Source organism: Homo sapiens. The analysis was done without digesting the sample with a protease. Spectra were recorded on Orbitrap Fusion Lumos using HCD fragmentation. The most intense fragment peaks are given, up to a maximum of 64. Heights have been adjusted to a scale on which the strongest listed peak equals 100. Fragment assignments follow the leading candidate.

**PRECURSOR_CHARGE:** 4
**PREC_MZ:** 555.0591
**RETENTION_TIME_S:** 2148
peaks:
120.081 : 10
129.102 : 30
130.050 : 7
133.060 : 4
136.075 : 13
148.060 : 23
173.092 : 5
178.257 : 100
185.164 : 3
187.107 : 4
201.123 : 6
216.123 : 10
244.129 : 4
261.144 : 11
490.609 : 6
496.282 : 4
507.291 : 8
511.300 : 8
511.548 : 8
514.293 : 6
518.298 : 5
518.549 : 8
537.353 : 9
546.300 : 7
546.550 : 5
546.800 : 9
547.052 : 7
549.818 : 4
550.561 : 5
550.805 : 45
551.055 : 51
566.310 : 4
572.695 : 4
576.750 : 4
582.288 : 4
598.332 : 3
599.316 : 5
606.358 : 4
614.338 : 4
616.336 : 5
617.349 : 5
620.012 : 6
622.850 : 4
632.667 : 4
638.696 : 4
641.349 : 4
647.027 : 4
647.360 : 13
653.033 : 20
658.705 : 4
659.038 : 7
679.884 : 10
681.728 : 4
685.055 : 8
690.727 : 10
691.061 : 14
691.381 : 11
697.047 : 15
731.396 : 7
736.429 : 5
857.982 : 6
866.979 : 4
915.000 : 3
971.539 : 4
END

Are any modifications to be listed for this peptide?
No modification to report.

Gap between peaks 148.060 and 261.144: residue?
gap=113.084; residue=leucine or isoleucine (L/I); residue mass=113.084

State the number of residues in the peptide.
18 amino acid residues.

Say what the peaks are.
120.081 = immonium F, 130.050 = y1-18, 148.060 = y1, 244.129 = b2, 261.144 = y2, 496.282 = b12^3, 549.818 = b9-17^2, 550.561 = parent-18^4, 550.805 = parent-17^4, 551.055 = parent-17^4 M+1, 582.288 = b5-17, 599.316 = b5, 614.338 = b10-17^2, 617.349 = y5, 620.012 = b15^3, 622.850 = b10^2, 653.033 = b16^3, 658.705 = y16^3, 659.038 = y16^3 M+1, 679.884 = b11^2, 690.727 = b17^3, 691.061 = b17^3 M+1, 697.047 = y17^3, 731.396 = y6, 736.429 = y12^2, 857.982 = y14-18^2, 866.979 = y14^2

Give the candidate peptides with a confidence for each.
KDLQNFLKKENKNEKVIE
Confidence: 99%
Also possible: none

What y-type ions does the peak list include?
y1, y2, y5, y6, y12, y14, y16 and y17.